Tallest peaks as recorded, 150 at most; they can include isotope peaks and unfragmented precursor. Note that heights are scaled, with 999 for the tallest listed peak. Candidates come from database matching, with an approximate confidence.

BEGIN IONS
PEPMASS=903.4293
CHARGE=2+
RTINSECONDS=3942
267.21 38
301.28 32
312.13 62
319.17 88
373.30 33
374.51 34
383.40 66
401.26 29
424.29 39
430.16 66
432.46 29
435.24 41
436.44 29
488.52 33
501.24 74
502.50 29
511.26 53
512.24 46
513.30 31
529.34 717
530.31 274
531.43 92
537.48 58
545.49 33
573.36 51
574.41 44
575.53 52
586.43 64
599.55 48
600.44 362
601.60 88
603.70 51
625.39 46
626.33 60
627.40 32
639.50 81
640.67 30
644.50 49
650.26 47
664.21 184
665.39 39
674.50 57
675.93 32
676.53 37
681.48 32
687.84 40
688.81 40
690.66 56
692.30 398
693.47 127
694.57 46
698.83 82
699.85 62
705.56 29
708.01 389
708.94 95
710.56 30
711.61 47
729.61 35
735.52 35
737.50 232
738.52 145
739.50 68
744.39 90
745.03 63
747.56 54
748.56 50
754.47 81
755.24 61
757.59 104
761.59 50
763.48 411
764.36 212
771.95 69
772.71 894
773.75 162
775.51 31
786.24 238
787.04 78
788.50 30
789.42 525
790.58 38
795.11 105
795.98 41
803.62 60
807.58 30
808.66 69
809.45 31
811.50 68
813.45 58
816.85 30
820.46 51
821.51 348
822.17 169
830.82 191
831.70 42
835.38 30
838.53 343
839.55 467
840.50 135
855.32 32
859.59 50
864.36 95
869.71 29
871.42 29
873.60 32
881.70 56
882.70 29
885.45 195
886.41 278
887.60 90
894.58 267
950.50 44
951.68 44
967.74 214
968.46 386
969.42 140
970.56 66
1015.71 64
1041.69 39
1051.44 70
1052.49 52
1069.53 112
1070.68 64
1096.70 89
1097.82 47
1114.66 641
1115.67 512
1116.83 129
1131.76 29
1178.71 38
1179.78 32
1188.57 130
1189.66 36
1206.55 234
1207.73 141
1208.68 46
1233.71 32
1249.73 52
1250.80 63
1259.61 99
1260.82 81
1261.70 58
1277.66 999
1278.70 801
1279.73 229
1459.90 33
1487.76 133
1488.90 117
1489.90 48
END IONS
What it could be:
#1 FDEHYFETHAPITAK [firm]
Chemical formula: C84H116N20O25; Calculated mass: 1804.8420 Da; Precursor mass error: +1.1 ppm; Intensity explained: 56%; Cleavages seen: 11 of 14; Organism: Thermaerobacillus caldiproteolyticus; Neutral mass: 1804.844 Da; Order not fixed by the main ion series: F1-D2, A10-P11, A14-K15
Assigned peaks:
301.28	y3-H2O
319.17	y3
432.46	y4
501.24	a4
511.26	b4-H2O
529.34	y5 or b4
600.44	y6
601.60	y6 isotope
639.50	y11++ or b10++
692.30	b5
693.47	b5 isotope
708.01	y12++
737.50	y7
738.52	y7 isotope
744.39	b12++
772.71	y13++
795.11	b13++
811.50	a6
838.53	y8
839.55	b6
840.50	b6 isotope
894.58	p-H2O++
967.74	y9
968.46	b7
969.42	b7 isotope
1051.44	b8-H2O
1052.49	b8-H2O isotope
1069.53	b8
1070.68	b8 isotope
1096.70	y10-H2O
1097.82	y10-H2O isotope
1114.66	y10
1115.67	y10 isotope
1188.57	b9-H2O
1189.66	b9-H2O isotope
1206.55	b9
1207.73	b9 isotope
1259.61	b10-H2O
1277.66	y11
1278.70	y11 isotope
1487.76	b12
1488.90	b12 isotope

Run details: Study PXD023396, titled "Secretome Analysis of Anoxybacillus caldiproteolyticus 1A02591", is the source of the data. This sample is of Thermaerobacillus caldiproteolyticus origin. Secreted proteases of a thermophilic deep-sea hydrothermal vent bacterium were surveyed to understand its role in organic nitrogen degradation. The strain was grown in casein medium and the culture supernatant proteome was analysed in a single run. Sample conditions: strain: 1A02591; material: culture supernatant (secretome); medium: casein medium (0.3% casein, 0.2% yeast extract, artificial seawater, pH 7.5); time: 12 h growth at 55°C; extract: TCA/acetone precipitated proteins, trypsin digest; genome: JAEILW000000000. Proteins were cut into peptides with trypsin. The measurements used LTQ Orbitrap Elite as the mass spectrometer and CID for fragmentation. The fragment scans are low resolution (about ±0.5 m/z).